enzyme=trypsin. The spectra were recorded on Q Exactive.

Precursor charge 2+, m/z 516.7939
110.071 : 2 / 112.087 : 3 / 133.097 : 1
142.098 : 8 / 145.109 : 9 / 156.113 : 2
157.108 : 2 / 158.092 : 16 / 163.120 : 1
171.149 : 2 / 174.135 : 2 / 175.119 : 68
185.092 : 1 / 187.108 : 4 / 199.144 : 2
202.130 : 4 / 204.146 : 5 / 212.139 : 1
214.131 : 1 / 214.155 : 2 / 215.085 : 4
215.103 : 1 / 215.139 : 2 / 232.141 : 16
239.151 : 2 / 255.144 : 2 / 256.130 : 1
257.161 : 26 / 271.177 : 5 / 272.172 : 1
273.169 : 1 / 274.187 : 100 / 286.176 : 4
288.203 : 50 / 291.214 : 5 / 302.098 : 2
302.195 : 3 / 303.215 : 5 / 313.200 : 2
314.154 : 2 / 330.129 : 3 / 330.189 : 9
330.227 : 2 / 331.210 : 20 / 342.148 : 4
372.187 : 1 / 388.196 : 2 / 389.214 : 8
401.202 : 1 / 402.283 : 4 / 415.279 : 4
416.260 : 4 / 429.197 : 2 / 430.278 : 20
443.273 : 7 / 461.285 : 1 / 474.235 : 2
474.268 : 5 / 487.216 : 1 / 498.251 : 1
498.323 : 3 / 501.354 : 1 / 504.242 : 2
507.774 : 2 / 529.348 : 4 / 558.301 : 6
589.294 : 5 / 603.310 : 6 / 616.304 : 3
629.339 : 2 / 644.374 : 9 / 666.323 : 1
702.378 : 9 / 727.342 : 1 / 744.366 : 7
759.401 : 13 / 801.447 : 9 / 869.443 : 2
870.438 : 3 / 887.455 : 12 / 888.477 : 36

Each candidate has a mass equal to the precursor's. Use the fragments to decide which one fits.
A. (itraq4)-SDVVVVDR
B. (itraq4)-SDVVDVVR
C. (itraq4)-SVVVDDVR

Option C: (itraq4)-SVVVDDVR. The b and y ions that match come to 5 for A, 5 for B and 13 for C.

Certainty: confident, 99%
Ions assigned: 274.19 y2+, 175.12 y1+, 257.16 y2-NH3+, 430.28 b3+, 331.21 b2+, 158.09 y1-NH3+, 232.14 b1+, 759.40 b6+, 644.37 b5+, 702.38 y6+, 801.45 y7+, 145.11 whole tag, 389.21 y3+, 603.31 y5+, 303.22 a2+, 204.15 a1+, 402.28 a3+, 529.35 b4+, 187.11 internal-VD-CO, 330.13 internal-VDD, 112.09 imm. R-NH3, 429.20 internal-VVDD, 157.11 y1-H2O+, 171.15 internal-VV-CO, 199.14 internal-VV, 504.24 y4+, 313.20 b2-H2O+, 487.22 y4-NH3+, 372.19 y3-NH3+, 501.35 a4+, 215.10 internal-VD